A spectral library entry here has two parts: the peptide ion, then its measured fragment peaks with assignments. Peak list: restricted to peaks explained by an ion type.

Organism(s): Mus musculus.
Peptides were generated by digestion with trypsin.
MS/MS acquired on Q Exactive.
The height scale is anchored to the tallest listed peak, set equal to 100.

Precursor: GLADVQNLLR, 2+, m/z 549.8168
101.071 2 imm Q
143.118 100 a2
159.077 4 internal AD-CO
171.113 64 b2
175.119 16 y1
187.071 6 internal AD
187.108 4 internal DV-CO
215.102 1 internal DV
228.134 1 internal VQ
242.150 9 b3
286.141 1 internal ADV
288.203 8 y2
300.154 1 internal LAD
343.161 1 internal DVQ
357.174 10 b4
371.732 4 y6^2+
401.286 5 y3
428.250 4 a5
456.250 2 b5
515.330 21 y4
540.816 1 precursor-H2O^2+
626.360 5 y5-NH3
643.388 41 y5
742.457 27 y6
840.457 2 y7-NH3
857.484 43 y7
928.521 52 y8
Confidence in the match: near certain, 99%

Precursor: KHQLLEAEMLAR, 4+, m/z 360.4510
102.055 67 imm E
104.053 71 imm M
110.072 10 imm H
158.093 16 y1-NH3
173.092 4 internal EA-CO
175.119 69 y1
180.123 10 y3^2+
199.180 16 internal LL-CO
201.087 14 internal EA
227.176 10 internal LL
229.129 18 y2-NH3
246.156 100 y2
310.698 8 b5^2+
375.220 16 b6^2+
377.191 8 b3-NH3
410.738 22 b7^2+
475.260 14 b8^2+
490.281 47 y4
507.302 10 b4
620.388 8 b5
749.432 12 b6
820.470 14 b7
949.505 12 b8
Confidence in the match: near certain, 99%

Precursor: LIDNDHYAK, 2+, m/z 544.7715
110.072 12 imm H
129.102 12 y1-H2O
130.086 6 y1-NH3
136.076 13 imm Y
147.113 13 y1
199.181 100 a2
218.150 5 y2
227.175 15 b2
229.118 3 internal ID
301.131 4 internal HY
342.203 2 b3
367.134 2 internal NDH
374.173 2 y6^2+
381.213 8 y3
431.688 5 y7^2+
482.164 13 internal DNDH
488.230 11 y8^2+
518.275 11 y4
530.200 2 internal NDHY
633.298 4 y5
708.336 3 b6
747.340 10 y6
845.346 7 y7-NH3
862.368 59 y7
975.451 15 y8
Confidence in the match: near certain, 99%

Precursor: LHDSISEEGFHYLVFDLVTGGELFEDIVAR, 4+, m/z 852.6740
244.092 10 internal GGE
246.155 18 y2
251.150 27 b2
263.102 9 internal FD
345.140 18 internal TGGE
362.170 4 internal VFD
366.176 9 b3
453.208 5 b4
458.307 16 y4
548.282 5 b5-H2O
566.293 8 b5
573.335 24 y5
626.782 6 b11^2+
653.834 4 y12^2+
702.377 49 y6
708.313 15 b12^2+
764.856 27 b13^2+
814.390 44 b14^2+
849.446 100 y7
911.409 5 b8
936.434 5 b16-H2O^2+
962.529 42 y8
1091.570 11 y9
1115.500 4 b10
1148.590 24 y10
1205.610 41 y11
1252.560 4 b11
1306.660 44 y12
Confidence in the match: near certain, 99%